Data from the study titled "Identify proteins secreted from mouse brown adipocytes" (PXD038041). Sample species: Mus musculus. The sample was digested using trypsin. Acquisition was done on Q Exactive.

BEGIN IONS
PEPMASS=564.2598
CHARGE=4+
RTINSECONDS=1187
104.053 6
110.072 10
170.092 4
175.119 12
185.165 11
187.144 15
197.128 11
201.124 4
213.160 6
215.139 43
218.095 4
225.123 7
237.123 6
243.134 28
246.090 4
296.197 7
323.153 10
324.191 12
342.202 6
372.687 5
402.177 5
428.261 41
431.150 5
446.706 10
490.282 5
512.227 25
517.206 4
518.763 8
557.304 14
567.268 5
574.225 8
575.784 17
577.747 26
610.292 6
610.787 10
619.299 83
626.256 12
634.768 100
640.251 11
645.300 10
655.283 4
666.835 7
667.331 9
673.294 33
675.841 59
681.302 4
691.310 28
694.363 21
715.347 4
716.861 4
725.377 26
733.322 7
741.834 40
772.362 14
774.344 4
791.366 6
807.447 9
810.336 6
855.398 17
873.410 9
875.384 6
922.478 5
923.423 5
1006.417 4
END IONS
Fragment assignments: y1 at 175.12; y7^2+ at 446.71; y8^2+ at 512.23; y9^2+ at 577.75; y10^2+ at 634.77; y11^2+ at 691.31; y12^2+ at 741.83; y13^2+ at 791.37; b3 at 402.18; b4 at 517.21; b5 at 574.23; b6 at 673.29; b7 at 772.36; b8 at 873.41; y6-17 at 715.35; y7-17 at 875.38; y8-17 at 1006.42; y10-17^2+ at 626.26; y12-17^2+ at 733.32; b6-18 at 655.28; b8-18 at 855.40; a2 at 237.12; a6 at 645.30; TI-28 internal at 187.14; TI-18 internal at 197.13; VT internal at 201.12; TI internal at 215.14; NM-28 internal at 218.10; NM internal at 246.09; imm. M at 104.05; imm. H at 110.07
Plausible peptides:
  TYHDGVVTINMMC(cam)AESNRR (confident)
Chemical formula: C91H148N30O31S3
Mass error: +0.5 ppm
Matched intensity: 52%
Protein: Complement factor D (Cfd, P03953)
Organism: Mus musculus
Precursor neutral mass: 2253.010 Da